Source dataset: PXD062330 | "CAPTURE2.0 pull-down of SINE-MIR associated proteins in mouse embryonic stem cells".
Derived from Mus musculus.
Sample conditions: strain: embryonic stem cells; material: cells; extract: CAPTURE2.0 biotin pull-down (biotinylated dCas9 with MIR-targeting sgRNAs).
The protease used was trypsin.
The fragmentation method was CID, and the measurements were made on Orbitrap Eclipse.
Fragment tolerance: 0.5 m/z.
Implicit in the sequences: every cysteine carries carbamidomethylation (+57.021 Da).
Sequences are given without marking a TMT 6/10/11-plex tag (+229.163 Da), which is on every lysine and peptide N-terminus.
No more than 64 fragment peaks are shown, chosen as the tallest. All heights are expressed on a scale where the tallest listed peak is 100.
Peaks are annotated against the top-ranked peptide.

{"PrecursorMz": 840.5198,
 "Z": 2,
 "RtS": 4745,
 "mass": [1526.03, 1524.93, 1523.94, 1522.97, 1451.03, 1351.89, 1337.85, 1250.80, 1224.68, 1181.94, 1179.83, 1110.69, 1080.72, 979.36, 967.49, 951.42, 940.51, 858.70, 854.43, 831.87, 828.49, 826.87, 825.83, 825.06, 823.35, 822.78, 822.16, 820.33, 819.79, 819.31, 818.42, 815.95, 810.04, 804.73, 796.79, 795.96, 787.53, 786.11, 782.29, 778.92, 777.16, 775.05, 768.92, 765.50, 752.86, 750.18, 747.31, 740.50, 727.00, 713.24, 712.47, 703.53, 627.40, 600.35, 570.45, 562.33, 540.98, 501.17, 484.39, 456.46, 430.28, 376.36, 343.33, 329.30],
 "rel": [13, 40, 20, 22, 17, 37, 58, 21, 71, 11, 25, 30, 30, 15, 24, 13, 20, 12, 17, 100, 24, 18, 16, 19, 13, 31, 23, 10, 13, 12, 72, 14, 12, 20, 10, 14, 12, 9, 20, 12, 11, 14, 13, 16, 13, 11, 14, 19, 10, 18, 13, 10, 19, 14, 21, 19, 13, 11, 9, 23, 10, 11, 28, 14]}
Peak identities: y3 at 329.30; y4 at 430.28; y5 at 501.17; y6 at 600.35; y9 at 940.51; y11 at 1110.69; y12 at 1224.68; y13 at 1337.85; b1 at 343.33; b2 at 456.46; b3 at 570.45; b4 at 627.40; b5 at 740.50; b6 at 854.43; b7 at 967.49; b8 at 1080.72; b9 at 1179.83; b10 at 1250.80; b11 at 1351.89; a5 at 712.47; precursor-H2O++ at 831.87
What it could be:
1. LLNGINIIVATPGR, very strong
Mods: only the fixed ones | Formula: C73[13C]4H135N20[15N]O20 | Calculated mass: 1679.0297 Da | Precursor mass error: -2.8 ppm | Matched intensity: 46% | Taxon: Mus musculus | Observed mass: 1679.025 Da | Residues the ladder does not order: P12-R14